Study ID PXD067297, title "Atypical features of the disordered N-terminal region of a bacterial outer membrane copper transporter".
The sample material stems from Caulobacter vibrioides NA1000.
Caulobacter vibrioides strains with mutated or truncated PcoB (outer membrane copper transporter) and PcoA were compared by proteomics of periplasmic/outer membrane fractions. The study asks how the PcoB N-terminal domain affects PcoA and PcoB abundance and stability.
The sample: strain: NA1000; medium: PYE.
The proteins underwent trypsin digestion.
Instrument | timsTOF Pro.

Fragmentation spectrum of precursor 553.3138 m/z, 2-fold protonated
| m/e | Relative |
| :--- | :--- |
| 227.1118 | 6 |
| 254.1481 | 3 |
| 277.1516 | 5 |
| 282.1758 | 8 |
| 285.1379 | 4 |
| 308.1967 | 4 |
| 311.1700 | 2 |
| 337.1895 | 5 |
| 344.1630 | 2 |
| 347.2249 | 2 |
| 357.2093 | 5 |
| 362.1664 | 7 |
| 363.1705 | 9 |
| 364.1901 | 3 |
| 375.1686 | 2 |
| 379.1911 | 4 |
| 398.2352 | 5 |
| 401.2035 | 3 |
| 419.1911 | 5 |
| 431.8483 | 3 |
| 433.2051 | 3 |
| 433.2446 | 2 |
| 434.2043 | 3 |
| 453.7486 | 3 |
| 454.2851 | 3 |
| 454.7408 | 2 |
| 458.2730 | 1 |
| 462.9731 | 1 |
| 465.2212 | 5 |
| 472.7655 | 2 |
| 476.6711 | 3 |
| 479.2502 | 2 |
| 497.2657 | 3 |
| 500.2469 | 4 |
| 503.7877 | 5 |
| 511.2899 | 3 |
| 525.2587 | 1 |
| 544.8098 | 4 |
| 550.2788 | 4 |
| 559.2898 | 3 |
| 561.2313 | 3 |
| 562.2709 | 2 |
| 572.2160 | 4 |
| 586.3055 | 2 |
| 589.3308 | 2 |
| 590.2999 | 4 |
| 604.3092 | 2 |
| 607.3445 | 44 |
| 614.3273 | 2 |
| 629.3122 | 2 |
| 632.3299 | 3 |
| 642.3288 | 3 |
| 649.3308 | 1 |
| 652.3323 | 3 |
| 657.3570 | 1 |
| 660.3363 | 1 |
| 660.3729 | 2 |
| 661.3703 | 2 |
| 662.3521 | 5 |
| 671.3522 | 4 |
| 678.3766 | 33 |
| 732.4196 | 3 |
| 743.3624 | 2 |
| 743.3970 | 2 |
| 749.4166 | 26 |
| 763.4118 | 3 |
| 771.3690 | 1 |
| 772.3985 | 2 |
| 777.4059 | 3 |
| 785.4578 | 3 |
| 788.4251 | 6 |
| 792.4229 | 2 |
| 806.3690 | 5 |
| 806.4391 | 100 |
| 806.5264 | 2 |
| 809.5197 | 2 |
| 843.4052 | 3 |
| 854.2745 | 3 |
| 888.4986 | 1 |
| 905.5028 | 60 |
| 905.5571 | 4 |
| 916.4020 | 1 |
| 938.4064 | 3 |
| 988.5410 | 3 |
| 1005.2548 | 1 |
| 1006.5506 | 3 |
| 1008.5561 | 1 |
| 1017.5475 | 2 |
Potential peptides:
1) VTVGAAPYTVK | confident, 99%
Elemental formula: C51H84N12O15 | Theoretical neutral mass: 1104.6179 Da | Precursor mass error: -4.4 ppm | Bond coverage: 7 of 10 | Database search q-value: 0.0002 | Protein: Uncharacterized protein (CCNA_00636, A0A0H3C692) | Position in protein: 84-94 | Taxon: Caulobacter vibrioides | Order not fixed by the main ion series: P7-Y8, T9-K11
Fragment annotation:
806.4391,y8
905.5028,y9
607.3445,y5
678.3766,y6
749.4166,y7
282.1758,b3-H2O
362.1664,PYT internal
788.4251,y8-H2O
503.7877,y10^2+
357.2093,b4
544.8098,precursor-NH3^2+
433.2051,APYT internal
988.5410,y10-H2O
1006.5506,y10
589.3308,y5-H2O
347.2249,y3
660.3729,y6-H2O
888.4986,y9-NH3